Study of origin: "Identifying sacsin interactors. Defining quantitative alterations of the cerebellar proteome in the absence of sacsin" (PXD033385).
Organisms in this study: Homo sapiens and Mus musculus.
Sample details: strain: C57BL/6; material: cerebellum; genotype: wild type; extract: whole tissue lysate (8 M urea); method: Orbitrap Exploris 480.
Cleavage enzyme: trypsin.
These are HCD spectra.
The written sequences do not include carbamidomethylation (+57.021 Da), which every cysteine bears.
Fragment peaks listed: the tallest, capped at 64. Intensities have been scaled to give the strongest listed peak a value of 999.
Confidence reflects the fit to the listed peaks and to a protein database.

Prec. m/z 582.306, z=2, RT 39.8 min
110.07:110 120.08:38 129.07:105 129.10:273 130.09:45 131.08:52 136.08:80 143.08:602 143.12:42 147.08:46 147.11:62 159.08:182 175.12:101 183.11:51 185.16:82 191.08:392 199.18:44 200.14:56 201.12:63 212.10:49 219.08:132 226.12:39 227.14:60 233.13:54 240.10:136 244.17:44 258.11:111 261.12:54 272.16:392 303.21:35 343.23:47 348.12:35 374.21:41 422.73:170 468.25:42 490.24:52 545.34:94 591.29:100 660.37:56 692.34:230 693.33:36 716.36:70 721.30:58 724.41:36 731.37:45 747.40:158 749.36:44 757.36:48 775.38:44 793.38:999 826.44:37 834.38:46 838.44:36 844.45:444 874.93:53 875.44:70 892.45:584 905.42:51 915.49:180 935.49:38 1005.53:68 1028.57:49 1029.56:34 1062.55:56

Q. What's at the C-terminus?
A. Arginine [R].

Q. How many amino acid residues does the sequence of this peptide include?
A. 10 residues long.

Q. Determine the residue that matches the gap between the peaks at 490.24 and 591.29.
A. The step is 101.05; threonine (T) has residue mass 101.05 and matches it.

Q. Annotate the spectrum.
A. y1 175.12, y3 490.24, y4 591.29, y5 692.34, y6 793.38, y7 892.45, y8 1005.53, y9 1062.55, b2 159.08, b3 272.16, a2 131.08, a3 244.17

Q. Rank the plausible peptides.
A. TGLVTTTWER, probability 99%

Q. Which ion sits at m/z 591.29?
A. The signal at m/z 591.29 is annotated y4: the last 4 residues (TWER), charge 1+.

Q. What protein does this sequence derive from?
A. DCC-interacting protein 13-beta (APPL2, Q8NEU8, Homo sapiens), residues 290 to 299; number of other genes with the same peptide: 1.